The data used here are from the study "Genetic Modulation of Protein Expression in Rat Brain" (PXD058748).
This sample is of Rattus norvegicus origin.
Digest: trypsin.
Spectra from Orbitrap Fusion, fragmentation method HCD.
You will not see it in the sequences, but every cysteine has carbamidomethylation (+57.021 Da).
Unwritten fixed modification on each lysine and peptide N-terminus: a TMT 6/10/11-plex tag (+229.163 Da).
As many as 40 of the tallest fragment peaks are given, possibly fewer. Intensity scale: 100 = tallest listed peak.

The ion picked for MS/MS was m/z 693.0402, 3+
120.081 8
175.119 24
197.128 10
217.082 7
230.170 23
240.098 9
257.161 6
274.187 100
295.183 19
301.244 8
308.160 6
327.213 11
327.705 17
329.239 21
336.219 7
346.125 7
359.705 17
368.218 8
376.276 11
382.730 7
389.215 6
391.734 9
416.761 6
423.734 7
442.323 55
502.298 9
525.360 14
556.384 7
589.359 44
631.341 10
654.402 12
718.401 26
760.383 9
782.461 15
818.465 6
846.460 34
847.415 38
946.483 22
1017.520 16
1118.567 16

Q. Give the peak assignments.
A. 175.119 is y1; 274.187 is y2; 389.215 is y3; 502.298 is y4; 631.341 is y5; 760.383 is y6; 847.415 is y7; 946.483 is y8; 1017.520 is y9; 1118.567 is y10; 329.239 is b1; 442.323 is b2; 589.359 is b3; 718.401 is b4; 846.460 is b5; 257.161 is y2-NH3; 525.360 is b3-CH4SO; 654.402 is b4-CH4SO; 782.461 is b5-CH4SO; 301.244 is a1; 818.465 is a5; 217.082 is internal SE; 346.125 is internal SEE; 230.170 is intact tag

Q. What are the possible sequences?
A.
  VLM[+15.9949]EQLTAVSEELDVR	99%

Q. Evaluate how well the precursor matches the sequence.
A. That is an error of +0.6 ppm, since the calculated m/z is 693.0398.